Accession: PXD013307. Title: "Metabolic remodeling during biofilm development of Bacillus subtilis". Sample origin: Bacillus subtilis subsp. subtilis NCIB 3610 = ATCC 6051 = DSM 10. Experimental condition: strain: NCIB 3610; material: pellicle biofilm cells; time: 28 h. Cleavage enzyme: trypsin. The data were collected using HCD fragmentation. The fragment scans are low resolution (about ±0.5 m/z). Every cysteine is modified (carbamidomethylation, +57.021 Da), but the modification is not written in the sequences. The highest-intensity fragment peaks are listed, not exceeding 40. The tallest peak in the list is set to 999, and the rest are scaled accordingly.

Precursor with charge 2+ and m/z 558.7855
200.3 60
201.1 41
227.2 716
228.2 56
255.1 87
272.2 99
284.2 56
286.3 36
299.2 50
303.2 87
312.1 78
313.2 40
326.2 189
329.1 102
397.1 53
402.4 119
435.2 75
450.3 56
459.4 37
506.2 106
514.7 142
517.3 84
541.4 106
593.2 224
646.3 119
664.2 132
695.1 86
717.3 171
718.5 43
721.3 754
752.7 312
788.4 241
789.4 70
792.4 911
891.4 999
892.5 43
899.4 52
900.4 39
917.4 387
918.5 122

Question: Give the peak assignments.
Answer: 303.2: y2 | 402.4: y3 | 517.3: y4 | 646.3: y5 | 717.3: y6 | 788.4: y7 | 917.4: y8 | 459.4: y8++ | 329.1: b3 | 286.3: y2-NH3 | 899.4: y8-H2O | 450.3: y8-H2O++ | 312.1: b3-NH3 | 718.5: y6 iso1 | 789.4: y7 iso1 | 918.5: y8 iso1

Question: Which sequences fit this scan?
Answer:
#1 AQEAAEDVKR	very high